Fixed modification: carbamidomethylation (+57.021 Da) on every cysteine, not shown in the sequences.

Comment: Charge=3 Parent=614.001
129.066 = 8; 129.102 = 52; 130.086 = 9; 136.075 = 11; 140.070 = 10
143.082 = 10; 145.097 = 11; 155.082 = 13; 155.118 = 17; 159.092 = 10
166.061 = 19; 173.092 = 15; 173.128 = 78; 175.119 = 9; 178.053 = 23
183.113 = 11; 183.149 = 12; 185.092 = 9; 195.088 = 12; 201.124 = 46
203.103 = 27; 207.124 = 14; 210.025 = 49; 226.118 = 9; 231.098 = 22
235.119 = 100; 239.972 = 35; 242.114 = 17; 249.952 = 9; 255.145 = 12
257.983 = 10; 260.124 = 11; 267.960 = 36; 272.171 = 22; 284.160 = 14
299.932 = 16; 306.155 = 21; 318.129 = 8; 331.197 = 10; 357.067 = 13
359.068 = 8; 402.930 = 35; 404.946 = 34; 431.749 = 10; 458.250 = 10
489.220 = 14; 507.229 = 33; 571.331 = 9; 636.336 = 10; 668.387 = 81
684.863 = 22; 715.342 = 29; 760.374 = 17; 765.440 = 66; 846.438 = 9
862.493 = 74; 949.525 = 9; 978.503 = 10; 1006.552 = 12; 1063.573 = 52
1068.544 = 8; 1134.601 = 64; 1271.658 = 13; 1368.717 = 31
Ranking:
1. LSTAVPHAGGSPPPLWPR	almost certain
PTMs: none | Formula: C85H130N24O22 | Source protein: DUF4139 domain-containing protein (LtaPh_3010400, A0A640KT96) | Taxon: Leishmania tarentolae
Identified fragments:
129.066 = 8 "internal AG"; 129.102 = 52 "?"; 130.086 = 9 "?"; 136.075 = 11 "?"; 140.070 = 10 "?"
143.082 = 10 "?"; 145.097 = 11 "internal TA-CO"; 155.082 = 13 "internal TA-H2O"; 155.118 = 17 "?"; 159.092 = 10 "imm W"
166.061 = 19 "?"; 173.092 = 15 "internal TA"; 173.128 = 78 "a2"; 175.119 = 9 "y1"; 178.053 = 23 "?"
183.113 = 11 "b2-H2O"; 183.149 = 12 "?"; 185.092 = 9 "internal SP"; 195.088 = 12 "?"; 201.124 = 46 "b2"
203.103 = 27 "?"; 207.124 = 14 "internal PH-CO"; 210.025 = 49 "?"; 226.118 = 9 "?"; 231.098 = 22 "?"
235.119 = 100 "internal PH"; 239.972 = 35 "?"; 242.114 = 17 "internal GSP"; 249.952 = 9 "?"; 255.145 = 12 "y2-NH3"
257.983 = 10 "?"; 260.124 = 11 "internal STA"; 267.960 = 36 "?"; 272.171 = 22 "y2"; 284.160 = 14 "b3-H2O"
299.932 = 16 "?"; 306.155 = 21 "internal PHA"; 318.129 = 8 "?"; 331.197 = 10 "?"; 357.067 = 13 "?"
359.068 = 8 "?"; 402.930 = 35 "?"; 404.946 = 34 "?"; 431.749 = 10 "y7^2+"; 458.250 = 10 "y3"
489.220 = 14 "?"; 507.229 = 33 "internal PHAGGS"; 571.331 = 9 "y4"; 636.336 = 10 "y12^2+"; 668.387 = 81 "y5"
684.863 = 22 "y13^2+"; 715.342 = 29 "?"; 760.374 = 17 "?"; 765.440 = 66 "y6"; 846.438 = 9 "?"
862.493 = 74 "y7"; 949.525 = 9 "y8"; 978.503 = 10 "b11"; 1006.552 = 12 "y9"; 1063.573 = 52 "y10"
1068.544 = 8 "?"; 1134.601 = 64 "y11"; 1271.658 = 13 "y12"; 1368.717 = 31 "y13"

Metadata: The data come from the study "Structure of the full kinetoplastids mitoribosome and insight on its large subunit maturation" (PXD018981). Species listed for the study: Leishmania tarentolae and Trypanosoma cruzi cruzi. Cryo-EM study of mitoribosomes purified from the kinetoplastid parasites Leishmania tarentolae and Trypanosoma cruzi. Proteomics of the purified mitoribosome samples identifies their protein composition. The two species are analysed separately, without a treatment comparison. Digestion was done with trypsin. These are HCD spectra acquired on Q Exactive.